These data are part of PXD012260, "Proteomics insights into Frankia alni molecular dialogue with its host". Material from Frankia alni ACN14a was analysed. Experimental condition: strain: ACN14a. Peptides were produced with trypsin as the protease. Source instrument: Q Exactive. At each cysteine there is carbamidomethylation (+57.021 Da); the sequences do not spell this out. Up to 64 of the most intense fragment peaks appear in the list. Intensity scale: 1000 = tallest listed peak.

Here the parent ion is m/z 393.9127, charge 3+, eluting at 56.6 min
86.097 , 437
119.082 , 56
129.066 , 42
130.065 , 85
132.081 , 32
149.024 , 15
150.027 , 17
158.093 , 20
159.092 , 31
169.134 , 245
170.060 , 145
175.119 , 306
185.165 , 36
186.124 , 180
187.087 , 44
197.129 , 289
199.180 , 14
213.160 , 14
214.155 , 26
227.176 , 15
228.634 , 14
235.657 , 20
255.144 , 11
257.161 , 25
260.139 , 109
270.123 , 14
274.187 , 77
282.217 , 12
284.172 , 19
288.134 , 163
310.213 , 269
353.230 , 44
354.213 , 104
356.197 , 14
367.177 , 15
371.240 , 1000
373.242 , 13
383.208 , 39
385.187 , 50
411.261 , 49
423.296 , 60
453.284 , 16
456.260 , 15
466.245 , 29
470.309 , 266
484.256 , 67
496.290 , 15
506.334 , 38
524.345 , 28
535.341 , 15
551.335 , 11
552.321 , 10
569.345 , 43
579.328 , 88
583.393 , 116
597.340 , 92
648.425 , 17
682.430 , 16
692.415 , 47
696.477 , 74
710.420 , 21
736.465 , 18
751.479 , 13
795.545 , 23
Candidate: TWPVLIVPVR (near certain)
Elemental formula: C58H94N14O12
Matched intensity: 86%
Cleavages seen: 8 of 9
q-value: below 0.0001
Fragment ions:
mz,ion
86.097,imm(L/I)
158.093,y1-NH3
159.092,imm(W)
169.134,int PV-CO
175.119,y1
185.165,int VL-CO
186.124,y3²⁺
197.129,int PV
199.180,int LI-CO
213.160,int VL
227.176,int LI
235.657,y4²⁺
257.161,y2-NH3
260.139,a2
270.123,b2-H2O
274.187,y2
288.134,b2
310.213,int PVL
353.230,y3-H2O
354.213,y3-NH3
367.177,b3-H2O
371.240,y3
383.208,int WPV
385.187,b3
423.296,int PVLI
453.284,y4-NH3
456.260,a4
466.245,b4-H2O
470.309,y4
484.256,b4
496.290,int WPVL
569.345,a5
579.328,b5-H2O
583.393,y5
597.340,b5
682.430,a6
692.415,b6-H2O
696.477,y6
710.420,b6
795.545,y7